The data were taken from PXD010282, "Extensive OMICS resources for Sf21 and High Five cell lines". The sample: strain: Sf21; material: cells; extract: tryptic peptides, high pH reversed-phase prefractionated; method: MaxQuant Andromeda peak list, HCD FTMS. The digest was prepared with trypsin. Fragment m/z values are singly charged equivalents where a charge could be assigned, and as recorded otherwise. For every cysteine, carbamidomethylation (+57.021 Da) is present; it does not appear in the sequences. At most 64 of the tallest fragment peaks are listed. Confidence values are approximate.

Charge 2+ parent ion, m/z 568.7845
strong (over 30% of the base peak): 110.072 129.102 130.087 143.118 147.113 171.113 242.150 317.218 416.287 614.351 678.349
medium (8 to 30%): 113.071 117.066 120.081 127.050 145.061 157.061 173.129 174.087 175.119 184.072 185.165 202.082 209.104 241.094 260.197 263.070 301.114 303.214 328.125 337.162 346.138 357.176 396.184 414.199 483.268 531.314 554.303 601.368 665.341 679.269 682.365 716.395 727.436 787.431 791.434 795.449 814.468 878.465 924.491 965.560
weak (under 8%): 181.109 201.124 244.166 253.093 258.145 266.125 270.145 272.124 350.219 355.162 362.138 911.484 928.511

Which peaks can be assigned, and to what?
y1 at 147.113, y2 at 260.197, y3 at 317.218, y4 at 416.287, y5 at 531.314, y6 at 678.349, y7 at 791.434, y8 at 878.465, b2 at 145.061, b4 at 346.138, y1-H2O at 129.102, y1-NH3 at 130.087, y6-CH4SO at 614.351, y7-CH4SO at 727.436, y8-CH4SO at 814.468, y9-CH4SO at 928.511, b2-H2O at 127.050, b3-H2O at 241.094, b4-H2O at 328.125, a2 at 117.066, DVG internal at 272.124, M[Oxidation]DV internal at 362.138

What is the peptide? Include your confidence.
1) GSNSLM[Oxidation]DVGLK: secure

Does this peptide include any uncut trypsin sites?
No.